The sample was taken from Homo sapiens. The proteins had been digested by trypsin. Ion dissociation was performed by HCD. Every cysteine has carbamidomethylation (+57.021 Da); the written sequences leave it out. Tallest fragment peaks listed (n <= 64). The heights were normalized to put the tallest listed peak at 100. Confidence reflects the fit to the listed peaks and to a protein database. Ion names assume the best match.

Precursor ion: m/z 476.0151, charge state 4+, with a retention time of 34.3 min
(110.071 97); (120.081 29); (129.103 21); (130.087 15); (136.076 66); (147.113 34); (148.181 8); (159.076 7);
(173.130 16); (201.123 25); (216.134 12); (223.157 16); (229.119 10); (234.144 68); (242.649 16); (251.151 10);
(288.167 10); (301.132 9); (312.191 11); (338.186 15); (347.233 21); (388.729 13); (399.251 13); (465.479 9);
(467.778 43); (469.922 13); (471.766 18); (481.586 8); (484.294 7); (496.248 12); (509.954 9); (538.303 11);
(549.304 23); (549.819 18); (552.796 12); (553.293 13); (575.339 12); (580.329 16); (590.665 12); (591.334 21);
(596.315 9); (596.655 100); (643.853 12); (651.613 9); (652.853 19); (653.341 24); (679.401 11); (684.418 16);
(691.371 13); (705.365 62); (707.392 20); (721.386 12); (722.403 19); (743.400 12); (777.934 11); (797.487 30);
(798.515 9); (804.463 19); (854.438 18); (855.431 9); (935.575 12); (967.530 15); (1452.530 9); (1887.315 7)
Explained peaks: 147.113 (y1 +K) | 234.144 (y2 +S) | 347.233 (y3 +I) | 484.294 (y4 +H) | 242.649 (y4^2) | 797.487 (y7 +LSI) | 399.251 (y7^2) | 467.778 (y8^2 +H) | 312.191 (y8^3) | 549.304 (y9^2 +Y) | 596.655 (y15^3) | 201.123 (b2 +IS) | 591.334 (b5 +RFS) | 705.365 (b6 +N) | 652.853 (b11^2) | 129.103 (y1-H2O) | 130.087 (y1-NH3) | 216.134 (y2-H2O) | 173.130 (a2) | 471.766 (p-NH3^4) | 223.157 (internal HL-CO) | 251.151 (internal HL) | 301.132 (internal YH) | 110.071 (imm H) | 120.081 (imm F) | 136.076 (imm Y)
Possible peptides:
1) ISRFSNVYHLSIHISK | confident
Mass error: -0.3 ppm
From protein: PITH domain-containing protein 1 (PITHD1, Q9GZP4)
Protein positions: 143-158
Organism: Homo sapiens
Neutral mass: 1900.031 Da